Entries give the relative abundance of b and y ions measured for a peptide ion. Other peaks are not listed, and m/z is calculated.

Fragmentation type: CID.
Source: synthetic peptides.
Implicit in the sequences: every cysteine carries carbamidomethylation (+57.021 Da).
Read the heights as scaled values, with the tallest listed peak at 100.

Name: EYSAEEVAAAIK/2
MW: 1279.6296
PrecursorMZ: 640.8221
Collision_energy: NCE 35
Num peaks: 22
260.197 21 y2
293.113 10 b2
331.234 35 y3
380.145 4 b3
402.271 54 y4
415.735 8 y8 2+
451.182 8 b4
473.308 81 y5
494.769 25 y10 2+
572.377 59 y6
576.301 5 y11 2+
580.225 9 b5
701.419 100 y7
709.268 5 b6
808.336 8 b7
830.462 83 y8
879.373 13 b8
901.499 29 y9
950.410 9 b9
988.531 63 y10
1021.447 10 b10
1134.531 17 b11

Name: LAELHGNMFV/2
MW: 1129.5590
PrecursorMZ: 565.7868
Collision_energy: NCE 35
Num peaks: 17
185.128 2 b2
265.155 21 y2
314.171 3 b3
396.195 4 y3
409.205 2 y7 2+
427.255 2 b4
433.713 7 b8 2+
473.726 2 y8 2+
507.247 100 b9 2+
509.245 5 y9 2+
510.238 1 y4
704.318 2 y6
735.378 6 b7
817.403 3 y7
866.419 35 b8
946.445 6 y8
1013.487 14 b9

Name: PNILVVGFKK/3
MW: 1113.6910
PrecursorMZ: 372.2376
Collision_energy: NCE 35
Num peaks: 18
147.113 4 y1
212.103 13 b2
240.152 18 y4 2+
275.208 2 y2
289.687 56 y5 2+
325.187 16 b3
339.221 9 y6 2+
395.763 9 y7 2+
422.276 11 y3
438.271 46 b4
452.305 18 y8 2+
479.298 100 y4
509.326 24 y9 2+
537.340 74 b5
578.366 38 y5
636.408 3 b6
677.434 6 y6
790.519 3 y7

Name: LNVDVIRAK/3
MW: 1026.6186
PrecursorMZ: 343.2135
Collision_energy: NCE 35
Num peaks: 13
228.134 17 b2
244.171 2 y4 2+
293.705 24 y5 2+
327.203 2 b3
351.219 16 y6 2+
374.251 1 y3
400.753 100 y7 2+
405.745 1 b7 2+
442.230 4 b4
457.775 84 y8 2+
487.335 3 y4
586.404 1 y5
701.430 2 y6

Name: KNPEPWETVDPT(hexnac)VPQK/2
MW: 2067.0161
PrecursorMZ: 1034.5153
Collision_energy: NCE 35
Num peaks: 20
372.224 19 y3
469.241 6 b4
471.293 1 y4
752.373 1 b6
872.472 51 y6
881.415 6 b7
913.446 7 y14 2+
961.463 2 b15 2+
970.468 14 y15 2+
982.463 2 b8
987.499 5 y7
1081.531 7 b9
1086.568 1 y8
1187.615 4 y9
1196.558 100 b10
1293.611 1 b11
1502.737 1 y11
1599.790 12 y12
1696.807 6 b13
1825.885 6 y14